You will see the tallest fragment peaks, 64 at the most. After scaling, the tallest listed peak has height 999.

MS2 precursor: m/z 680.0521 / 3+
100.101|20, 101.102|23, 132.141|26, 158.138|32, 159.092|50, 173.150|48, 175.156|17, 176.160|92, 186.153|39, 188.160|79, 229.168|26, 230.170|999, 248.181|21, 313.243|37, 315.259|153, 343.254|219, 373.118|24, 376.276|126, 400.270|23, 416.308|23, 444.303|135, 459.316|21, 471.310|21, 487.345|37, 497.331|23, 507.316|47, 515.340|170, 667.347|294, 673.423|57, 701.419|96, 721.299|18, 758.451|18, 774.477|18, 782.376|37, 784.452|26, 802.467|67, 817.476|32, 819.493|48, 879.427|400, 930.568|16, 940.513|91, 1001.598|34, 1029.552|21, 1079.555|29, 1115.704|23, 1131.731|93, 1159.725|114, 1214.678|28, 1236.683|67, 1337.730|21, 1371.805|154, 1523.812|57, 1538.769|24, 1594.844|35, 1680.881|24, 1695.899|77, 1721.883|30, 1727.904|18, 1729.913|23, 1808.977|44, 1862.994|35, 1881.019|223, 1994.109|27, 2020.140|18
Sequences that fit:
#1 [TMT6plex]-LTAWTK[TMT6plex]PDC[Carbamidomethyl]MK[TMT6plex], very strong, 99%
Modifications: a TMT 6/10/11-plex tag on the N-terminus, a TMT 6/10/11-plex tag on K6, carbamidomethylation on C9 and a TMT 6/10/11-plex tag on K11 | Chemical formula: C83[13C]12H155N18[15N]3O23S2 | Theoretical neutral mass: 2037.1360 Da | From protein: Serpin B9 (SERPINB9, P50453) | Position in protein: 251-261 | Precursor neutral mass: 2037.134 Da
Fragment matches: y1 (376.276); y2 (507.316); y3 (667.347); y4 (782.376); y5 (879.427); y6 (1236.683); y7 (1337.730); y8 (1523.812); y9 (1594.844); y10 (1695.899); b1 (343.254); b2 (444.303); b3 (515.340); b4 (701.419); b5 (802.467); b6 (1159.725); b8 (1371.805); b3-H2O (497.331); b5-H2O (784.452); a1 (315.259); a2 (416.308); a3 (487.345); a4 (673.423); a6 (1131.731); internal PDC[Carbamidomethyl] (373.118); internal TK[TMT6plex] (459.316); imm W (159.092); cleaved tag (230.170)

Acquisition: The sample was taken from Homo sapiens. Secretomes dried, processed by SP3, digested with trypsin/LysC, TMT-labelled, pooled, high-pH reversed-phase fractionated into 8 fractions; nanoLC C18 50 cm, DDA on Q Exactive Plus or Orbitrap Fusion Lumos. Digestion was done with trypsin.